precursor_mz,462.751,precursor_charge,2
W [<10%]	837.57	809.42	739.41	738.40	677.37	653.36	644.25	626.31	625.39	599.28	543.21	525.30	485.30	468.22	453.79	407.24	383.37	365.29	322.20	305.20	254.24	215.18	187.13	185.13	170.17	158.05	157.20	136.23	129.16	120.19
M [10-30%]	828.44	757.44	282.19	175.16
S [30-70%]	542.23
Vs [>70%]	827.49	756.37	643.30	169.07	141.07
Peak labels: 756.37 y6 | 827.49 y7 | 169.07 b2 | 643.30 y5 | 141.07 a2 | 542.23 y4 | 282.19 b3 | 175.16 y1 | 757.44 y6+i | 828.44 y7+i | 305.20 y2-NH3 | 644.25 y5+i | 322.20 y2 | 738.40 y6-H2O | 809.42 y7-H2O | 383.37 b4 | 485.30 y3 | 120.19 immonium F | 468.22 y3-NH3 | 543.21 y4+i | 525.30 y4-NH3 | 157.20 y1-H2O | 626.31 y5-NH3 | 136.23 immonium Y | 365.29 b4-H2O | 625.39 y5-H2O | 453.79 p-H2O^2 | 254.24 a3
Possible peptides:
1. PALTGYFR: very high, 99%
Modifications: none | Elemental formula: C44H65N11O11 | Calculated mass: 923.4865 Da | Matched intensity: 96% | Bonds covered: 7 of 7 | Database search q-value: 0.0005 | Order not shown by the fragments: none

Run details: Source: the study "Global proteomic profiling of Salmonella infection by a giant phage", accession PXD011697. Organism of origin: Salmonella phage SPN3US. Sample details: material: cells; medium: M9CA medium with glucose. The protein sample was treated with trypsin for digestion. Mass spectrometer used: Orbitrap Fusion Lumos. Fragments were measured at unit resolution, so match them within 0.5 m/z.